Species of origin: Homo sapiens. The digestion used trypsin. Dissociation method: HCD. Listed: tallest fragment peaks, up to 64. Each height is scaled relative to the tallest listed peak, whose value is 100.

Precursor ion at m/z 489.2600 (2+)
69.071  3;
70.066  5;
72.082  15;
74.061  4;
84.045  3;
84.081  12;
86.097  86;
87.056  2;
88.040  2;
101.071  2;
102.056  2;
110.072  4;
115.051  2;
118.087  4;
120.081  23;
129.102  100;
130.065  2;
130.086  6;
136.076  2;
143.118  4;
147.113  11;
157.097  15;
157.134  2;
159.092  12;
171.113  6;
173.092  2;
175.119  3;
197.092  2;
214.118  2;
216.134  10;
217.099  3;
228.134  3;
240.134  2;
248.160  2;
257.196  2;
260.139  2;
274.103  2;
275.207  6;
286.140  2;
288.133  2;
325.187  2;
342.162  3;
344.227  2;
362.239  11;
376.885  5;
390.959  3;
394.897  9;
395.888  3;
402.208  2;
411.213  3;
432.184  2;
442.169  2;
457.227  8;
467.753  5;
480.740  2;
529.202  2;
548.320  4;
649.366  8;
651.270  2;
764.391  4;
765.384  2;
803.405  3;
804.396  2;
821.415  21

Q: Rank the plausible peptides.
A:
1. [+43.0058]-IGDTWSKK (90%)

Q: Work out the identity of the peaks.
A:
y1	147.113
y2	275.207
y3	362.239
y4	548.320
y5	649.366
y5++	325.187
y6	764.391
y7	821.415
y7++	411.213
b1	157.097
b2	214.118
y1-NH3	130.086
y2-H2O	257.196
y3-H2O	344.227
y7-H2O	803.405
y7-NH3	804.396
y7-H2O++	402.208
a1	129.102
prec-NH3++	480.740
int SK	216.134
int TW-CO	260.139
int GDT	274.103
int TW	288.133
T immonium	74.061
K-NH3 immonium	84.081
L/I immonium	86.097
D immonium	88.040
W immonium	159.092

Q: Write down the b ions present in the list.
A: b1 and b2.

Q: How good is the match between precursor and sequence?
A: We calculate m/z 489.2562, so the error is +7.8 ppm.

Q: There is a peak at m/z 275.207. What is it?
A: What appears at m/z 275.207 is y2, namely the last 2 residues (KK), charge 1+.